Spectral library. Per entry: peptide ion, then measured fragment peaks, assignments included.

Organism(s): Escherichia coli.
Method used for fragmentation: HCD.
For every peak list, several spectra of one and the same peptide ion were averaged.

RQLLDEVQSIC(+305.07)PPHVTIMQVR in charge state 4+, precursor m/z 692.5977
(1177.654,410) [y(10)]
(1170.475,821)
(1155.534,132)
(1101.455,184)
(1084.605,265)
(1080.600,155) [y(9)]
(985.534,281)
(983.538,99) [y(8)]
(975.469,171)
(974.466,151)
(898.503,214)
(884.423,183)
(854.478,324) [b(7)]
(846.488,157) [y(7)]
(828.905,96)
(793.367,96) [y(11)^2+]
(755.406,999) [b(6)]
(751.386,424)
(747.422,284) [y(6)]
(728.847,153)
(727.412,101) [a(6)]
(724.360,243)
(683.846,152)
(670.843,201)
(634.210,102)
(626.365,419) [b(5)]
(611.280,408)
(592.822,168)
(589.331,485) [y(10)^2+]
(511.337,137) [b(4)]
(464.210,100)
(398.253,98) [b(3)]
(349.184,107)
(301.129,128)
(285.118,109)
(245.130,102) [internal-IM]
(231.098,99)
(229.155,140)
(217.136,129) [internal-IM-CO]
(216.098,128) [internal-QS]
Probability: 0.99